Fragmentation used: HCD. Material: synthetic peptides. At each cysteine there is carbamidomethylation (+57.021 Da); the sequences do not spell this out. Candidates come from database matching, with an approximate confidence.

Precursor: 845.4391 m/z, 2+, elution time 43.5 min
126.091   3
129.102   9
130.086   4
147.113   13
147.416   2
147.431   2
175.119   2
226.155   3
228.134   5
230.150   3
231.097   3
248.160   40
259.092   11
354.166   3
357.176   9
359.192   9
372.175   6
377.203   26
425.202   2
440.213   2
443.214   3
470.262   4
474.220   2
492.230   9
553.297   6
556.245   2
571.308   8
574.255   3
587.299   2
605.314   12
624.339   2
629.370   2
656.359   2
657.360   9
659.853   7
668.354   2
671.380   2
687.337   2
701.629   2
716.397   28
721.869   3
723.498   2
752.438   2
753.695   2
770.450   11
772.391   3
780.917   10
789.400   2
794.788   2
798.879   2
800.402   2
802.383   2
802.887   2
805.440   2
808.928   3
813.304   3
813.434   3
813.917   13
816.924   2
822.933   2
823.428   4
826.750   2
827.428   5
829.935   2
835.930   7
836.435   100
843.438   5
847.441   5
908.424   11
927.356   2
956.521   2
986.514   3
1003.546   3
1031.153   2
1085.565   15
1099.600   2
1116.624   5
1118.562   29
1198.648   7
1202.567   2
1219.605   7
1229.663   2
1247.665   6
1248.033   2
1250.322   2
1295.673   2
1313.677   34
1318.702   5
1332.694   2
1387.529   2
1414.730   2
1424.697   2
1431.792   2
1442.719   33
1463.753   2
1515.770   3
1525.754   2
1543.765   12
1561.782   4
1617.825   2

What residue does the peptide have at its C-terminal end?
The residue is lysine (K).

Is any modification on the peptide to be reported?
Negative.

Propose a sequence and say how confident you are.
{"EEIAMLRLELDETK": 0.99}

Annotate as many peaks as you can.
129.102: y1-H2O
130.086: y1-NH3
147.113: y1
230.150: y2-H2O
231.097: a2
248.160: y2
259.092: b2
354.166: b3-H2O
359.192: y3-H2O
372.175: b3
377.203: y3
425.202: b4-H2O
443.214: b4
474.220: y4-H2O
492.230: y4
556.245: b5-H2O
574.255: b5
587.299: y5-H2O
605.314: y5
624.339: y10^2
659.853: y11^2
687.337: b6
716.397: y12^2
721.869: b12^2
772.391: b13^2
780.917: y13^2
836.435: p-H2O^2
843.438: b7
847.441: y7
956.521: b8
986.514: y8-NH3
1003.546: y8
1085.565: b9
1099.600: y9-NH3
1116.624: y9
1198.648: b10
1229.663: y10-H2O
1247.665: y10
1295.673: b11-H2O
1313.677: b11
1318.702: y11
1414.730: a12
1424.697: b12-H2O
1431.792: y12
1442.719: b12
1515.770: a13
1525.754: b13-H2O
1543.765: b13

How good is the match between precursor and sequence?
Against the calculated m/z of 845.4400, the error is -1.1 ppm.

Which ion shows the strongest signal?
Peak m/z 836.435 -> p-H2O^2: the whole peptide after loss of water.

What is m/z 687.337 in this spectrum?
Peak m/z 687.337 -> b6: the first 6 residues (EEIAML), charge 1+.